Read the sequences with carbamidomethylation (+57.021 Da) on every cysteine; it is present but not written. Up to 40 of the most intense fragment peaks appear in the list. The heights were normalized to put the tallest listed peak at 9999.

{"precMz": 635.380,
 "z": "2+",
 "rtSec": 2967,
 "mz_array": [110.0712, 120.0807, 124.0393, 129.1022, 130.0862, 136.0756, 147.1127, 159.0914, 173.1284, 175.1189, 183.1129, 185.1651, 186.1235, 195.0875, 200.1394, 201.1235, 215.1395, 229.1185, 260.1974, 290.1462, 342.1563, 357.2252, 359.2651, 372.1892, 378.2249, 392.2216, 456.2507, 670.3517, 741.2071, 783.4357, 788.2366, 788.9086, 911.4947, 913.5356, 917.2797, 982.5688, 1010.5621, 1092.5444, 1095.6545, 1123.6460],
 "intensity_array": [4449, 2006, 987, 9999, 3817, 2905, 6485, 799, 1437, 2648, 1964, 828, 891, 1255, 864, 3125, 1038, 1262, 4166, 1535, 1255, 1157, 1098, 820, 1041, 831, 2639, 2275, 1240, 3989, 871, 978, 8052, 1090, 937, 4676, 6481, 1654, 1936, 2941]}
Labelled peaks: 129.1022 = y1-18, 130.0862 = y1-17, 147.1127 = y1, 173.1284 = a2, 183.1129 = b2-18, 201.1235 = b2, 260.1974 = y2, 357.2252 = b3, 359.2651 = y3, 392.2216 = b7^2+, 456.2507 = b8^2+, 670.3517 = b6, 783.4357 = b7, 911.4947 = b8, 913.5356 = y8, 982.5688 = a9, 1010.5621 = b9, 1095.6545 = a10, 1123.6460 = b10
ID: TVRPESIQVLK
ID confidence: 0.99
Chemical formula: C56H100N16O17 | Calculated mass: 1268.7452 Da | Cleavages seen: 7 of 10 | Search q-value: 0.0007 | Measured neutral mass: 1268.745 Da | Stretches of unproven order: T1-V2, P4-S6

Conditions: Digested with trypsin. Spectra were acquired by HCD fragmentation; the instrument was Orbitrap Exploris 480.